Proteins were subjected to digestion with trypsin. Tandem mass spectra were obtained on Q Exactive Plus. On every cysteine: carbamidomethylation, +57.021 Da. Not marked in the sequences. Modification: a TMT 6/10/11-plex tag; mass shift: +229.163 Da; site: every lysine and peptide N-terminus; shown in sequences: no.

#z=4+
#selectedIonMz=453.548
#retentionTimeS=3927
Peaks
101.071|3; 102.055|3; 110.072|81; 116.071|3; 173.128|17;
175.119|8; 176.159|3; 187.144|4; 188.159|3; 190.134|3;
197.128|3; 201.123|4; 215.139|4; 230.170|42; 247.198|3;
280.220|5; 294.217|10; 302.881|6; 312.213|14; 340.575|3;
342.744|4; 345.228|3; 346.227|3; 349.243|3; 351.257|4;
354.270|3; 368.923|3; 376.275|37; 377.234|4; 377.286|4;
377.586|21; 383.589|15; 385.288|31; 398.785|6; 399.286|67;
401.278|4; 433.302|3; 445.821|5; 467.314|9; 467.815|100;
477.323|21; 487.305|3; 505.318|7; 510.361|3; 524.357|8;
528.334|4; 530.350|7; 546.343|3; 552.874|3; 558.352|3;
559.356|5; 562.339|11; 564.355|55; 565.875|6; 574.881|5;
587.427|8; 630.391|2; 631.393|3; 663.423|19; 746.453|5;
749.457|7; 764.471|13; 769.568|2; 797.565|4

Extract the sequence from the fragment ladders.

The precursor sits at m/z 453.548 with charge 4+, so the neutral mass is 1810.163 Da.

y ladder (C-terminus first), start = water + proton (19.018):
y1 376.275: +357.257 = K(+229.16)
y2 477.323: +101.048 = T
y3 564.355: +87.032 = S
y4 663.423: +99.068 = V
y5 764.471: +101.048 = T
Between the last y ion and the whole peptide (MH+): 1046.70 = an unresolved gap

For the b series, read from the N-terminus and start from a proton (1.007):
b1 587.427: +586.420 = K(+229.16) with the terminal +229.16
b3 797.565: +210.138 = possibly L/I + P (order not shown)

Across the two ladders, b 797.565 to the complement of y 764.471: 250.14 = possibly H + L/I (order not shown)

Partial sequence: K(210.138 Da)(250.14 Da)TVSTK.

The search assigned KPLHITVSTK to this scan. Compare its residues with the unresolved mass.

210.138 Da is PL, whose residues add up to 210.137.
250.14 Da is HI, whose residues add up to 250.143.
Its calculated mass is 1810.165 Da, and the precursor gives 1810.163.

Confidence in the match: 0.99
Peak labels: 110.072 is imm(H); 173.128 is TV-CO internal; 187.144 is IT-CO internal; 197.128 is IT-H2O internal; 201.123 is TV internal; 215.139 is IT internal; 230.170 is cleaved tag; 294.217 is b1^2; 312.213 is b4^3; 342.744 is b2^2; 376.275 is y1; 383.589 is b6^3; 399.286 is b3^2; 467.815 is b4^2; 477.323 is y2; 524.357 is b5^2; 546.343 is y3-H2O; 562.339 is PLHIT internal; 564.355 is y3; 565.875 is b6-H2O^2; 574.881 is b6^2; 587.427 is b1; 663.423 is y4; 746.453 is y5-H2O; 764.471 is y5; 769.568 is a3; 797.565 is b3